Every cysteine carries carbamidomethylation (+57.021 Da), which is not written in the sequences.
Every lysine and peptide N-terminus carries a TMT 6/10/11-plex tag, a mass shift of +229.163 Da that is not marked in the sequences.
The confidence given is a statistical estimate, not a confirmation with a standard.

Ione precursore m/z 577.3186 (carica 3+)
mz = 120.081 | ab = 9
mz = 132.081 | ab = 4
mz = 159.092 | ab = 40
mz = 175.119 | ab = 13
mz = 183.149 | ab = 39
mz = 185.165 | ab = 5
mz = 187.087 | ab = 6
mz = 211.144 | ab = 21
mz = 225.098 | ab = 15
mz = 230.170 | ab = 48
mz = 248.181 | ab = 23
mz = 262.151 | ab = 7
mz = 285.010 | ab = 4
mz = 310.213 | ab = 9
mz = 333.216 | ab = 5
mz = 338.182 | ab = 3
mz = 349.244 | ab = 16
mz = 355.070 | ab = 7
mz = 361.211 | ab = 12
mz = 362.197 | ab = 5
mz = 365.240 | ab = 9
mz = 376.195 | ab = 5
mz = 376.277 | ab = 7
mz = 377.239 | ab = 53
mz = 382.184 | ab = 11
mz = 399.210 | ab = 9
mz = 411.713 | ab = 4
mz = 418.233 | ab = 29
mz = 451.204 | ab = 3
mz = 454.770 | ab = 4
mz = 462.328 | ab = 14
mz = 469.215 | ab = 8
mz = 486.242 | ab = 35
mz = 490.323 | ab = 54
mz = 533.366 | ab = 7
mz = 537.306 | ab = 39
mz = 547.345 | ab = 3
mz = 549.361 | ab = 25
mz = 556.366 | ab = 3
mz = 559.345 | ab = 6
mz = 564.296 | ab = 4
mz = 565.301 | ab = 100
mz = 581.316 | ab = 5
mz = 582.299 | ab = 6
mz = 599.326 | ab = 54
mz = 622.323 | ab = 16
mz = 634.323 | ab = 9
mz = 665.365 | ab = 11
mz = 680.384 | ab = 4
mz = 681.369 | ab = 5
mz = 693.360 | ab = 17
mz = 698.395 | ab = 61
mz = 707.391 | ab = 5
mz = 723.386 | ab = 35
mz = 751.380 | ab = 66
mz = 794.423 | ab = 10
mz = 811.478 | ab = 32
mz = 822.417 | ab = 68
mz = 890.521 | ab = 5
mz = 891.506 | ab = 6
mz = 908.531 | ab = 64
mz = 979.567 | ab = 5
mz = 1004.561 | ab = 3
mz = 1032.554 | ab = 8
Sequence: MGFWAPLVLSHSR (99%)
PTMs: only the fixed ones | Calculated monoisotopic mass: 1728.9337 Da | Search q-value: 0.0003 | Observed mass: 1728.934 Da | Residues whose order the peaks leave open: none
Peaks accounted for: 120.081: immonium F, 159.092: immonium W, 175.119: y1, 183.149: PL-CO internal, 211.144: PL internal, 225.098: SH internal, 230.170: whole tag, 262.151: y2, 310.213: PLV internal, 333.216: a1, 338.182: LSH internal, 361.211: b1, 382.184: y3-NH3, 399.210: y3, 418.233: b2, 454.770: y8^2, 469.215: y4-NH3, 486.242: y4, 537.306: a3, 565.301: b3, 581.316: y5-H2O, 582.299: y5-NH3, 599.326: y5, 680.384: y6-H2O, 681.369: y6-NH3, 698.395: y6, 723.386: a4, 751.380: b4, 794.423: a5, 811.478: y7, 822.417: b5, 890.521: y8-H2O, 891.506: y8-NH3, 908.531: y8, 979.567: y9, 1004.561: a7, 1032.554: b7

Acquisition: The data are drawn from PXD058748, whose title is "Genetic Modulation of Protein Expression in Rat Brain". Origin (species): Rattus norvegicus. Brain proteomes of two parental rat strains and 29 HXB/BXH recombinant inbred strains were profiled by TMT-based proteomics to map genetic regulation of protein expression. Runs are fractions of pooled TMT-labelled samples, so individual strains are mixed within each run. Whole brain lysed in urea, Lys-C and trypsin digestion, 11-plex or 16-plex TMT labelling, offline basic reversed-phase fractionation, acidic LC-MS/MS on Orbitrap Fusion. Conditions of this sample: material: whole brain. Proteolytic enzyme: trypsin. Fragmentation: HCD; instrument: Orbitrap Fusion.